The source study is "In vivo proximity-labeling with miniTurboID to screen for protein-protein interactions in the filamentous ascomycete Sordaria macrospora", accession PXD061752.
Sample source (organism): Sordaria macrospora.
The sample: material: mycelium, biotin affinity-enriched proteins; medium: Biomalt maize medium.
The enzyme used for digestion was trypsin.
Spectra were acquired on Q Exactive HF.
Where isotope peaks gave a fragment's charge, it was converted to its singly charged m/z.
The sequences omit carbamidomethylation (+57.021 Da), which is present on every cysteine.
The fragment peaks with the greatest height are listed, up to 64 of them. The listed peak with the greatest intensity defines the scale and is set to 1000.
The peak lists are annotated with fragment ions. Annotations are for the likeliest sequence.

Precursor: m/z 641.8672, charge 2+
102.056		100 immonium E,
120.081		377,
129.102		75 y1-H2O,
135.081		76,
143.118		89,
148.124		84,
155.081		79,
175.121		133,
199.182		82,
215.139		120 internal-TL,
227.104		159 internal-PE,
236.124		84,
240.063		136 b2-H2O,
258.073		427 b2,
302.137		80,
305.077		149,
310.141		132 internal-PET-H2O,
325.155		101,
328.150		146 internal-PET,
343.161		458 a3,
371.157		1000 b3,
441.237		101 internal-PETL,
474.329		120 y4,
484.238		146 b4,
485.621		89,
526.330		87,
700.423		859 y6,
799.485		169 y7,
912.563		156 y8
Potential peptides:
1. [+27.9949]-NDILVPETLLK, probability 0.85
Precursor error: +1.4 ppm | Source protein: 60S ribosomal protein L7 (SMACR_02108, A0A8S8ZG88) | Location: 9-19